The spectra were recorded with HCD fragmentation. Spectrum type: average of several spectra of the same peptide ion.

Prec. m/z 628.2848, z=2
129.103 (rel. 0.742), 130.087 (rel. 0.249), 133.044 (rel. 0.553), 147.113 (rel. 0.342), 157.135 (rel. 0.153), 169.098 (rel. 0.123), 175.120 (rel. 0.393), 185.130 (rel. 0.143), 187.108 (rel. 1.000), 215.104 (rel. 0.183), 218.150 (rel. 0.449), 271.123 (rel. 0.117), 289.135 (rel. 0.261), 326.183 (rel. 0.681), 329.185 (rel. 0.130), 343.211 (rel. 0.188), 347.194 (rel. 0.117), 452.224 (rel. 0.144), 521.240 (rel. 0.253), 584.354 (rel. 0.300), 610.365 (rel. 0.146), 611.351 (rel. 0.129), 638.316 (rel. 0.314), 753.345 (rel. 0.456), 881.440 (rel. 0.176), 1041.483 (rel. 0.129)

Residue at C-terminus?
K, lysine.

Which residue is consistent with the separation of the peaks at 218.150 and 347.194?
The residue matching the gap of 129.044 is glutamate (E), residue mass 129.043.

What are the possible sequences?
DVC[Carbamidomethyl]KN[Deamidated]YQEAK
Confidence: 99%
Alternative assignments: none in contention

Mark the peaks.
129.103 y1-H2O, 130.087 y1-NH3, 133.044 C(cam) immonium, 147.113 y1, 187.108 a2, 215.104 b2, 218.150 y2, 289.135 int. C[Carbamidomethyl]K, 329.185 y3-H2O, 347.194 y3, 521.240 y8²⁺, 638.316 y5, 753.345 y6, 881.440 y7

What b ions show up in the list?
b2.

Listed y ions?
y1, y2, y3, y5, y6, y7 and y8.